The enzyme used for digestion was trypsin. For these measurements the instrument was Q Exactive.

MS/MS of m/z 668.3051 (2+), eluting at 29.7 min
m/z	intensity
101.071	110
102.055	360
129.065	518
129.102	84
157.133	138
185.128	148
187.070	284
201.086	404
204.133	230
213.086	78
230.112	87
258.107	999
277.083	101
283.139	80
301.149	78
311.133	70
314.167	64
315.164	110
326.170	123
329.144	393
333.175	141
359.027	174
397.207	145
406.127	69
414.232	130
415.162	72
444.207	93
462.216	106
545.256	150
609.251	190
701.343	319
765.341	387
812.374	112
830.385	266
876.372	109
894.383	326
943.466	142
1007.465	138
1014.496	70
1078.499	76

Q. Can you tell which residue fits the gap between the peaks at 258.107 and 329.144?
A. The interval measures 71.037 and matches alanine (A), residue mass 71.037.

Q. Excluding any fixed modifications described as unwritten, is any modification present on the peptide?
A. Yes. Reportable: oxidation on M9.

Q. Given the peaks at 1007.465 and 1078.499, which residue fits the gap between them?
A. That is a gap of 71.034, so it matches alanine (A) (residue mass 71.037).

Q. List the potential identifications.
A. AGEALEGVM[+15.9949]EEGK [99%]

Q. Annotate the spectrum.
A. y2 (204.13), y3 (333.18), y4 (462.22), y5 (609.25), y7 (765.34), y8 (894.38), y9 (1007.47), y10 (1078.50), b2 (129.07), b3 (258.11), b4 (329.14), y1-H2O (129.10), y3-H2O (315.16), y4-H2O (444.21), y5-CH4SO (545.26), y7-CH4SO (701.34), y8-CH4SO (830.39), y8-H2O (876.37), y9-CH4SO (943.47), b4-H2O (311.13), a2 (101.07), a3 (230.11), a4 (301.15), int. AL-CO (157.13), int. AL (185.13), int. GE (187.07), int. EA (201.09), int. M[+15.9949]E (277.08), int. EAL (314.17), int. M[+15.9949]EE (406.13), E immonium (102.06)

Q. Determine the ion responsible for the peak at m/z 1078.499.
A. m/z 1078.499, ion y10, the last 10 residues (ALEGVMEEGK), charge 1+.

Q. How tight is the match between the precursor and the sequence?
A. Compared with the calculated m/z (668.3085), the error amounts to -5.0 ppm.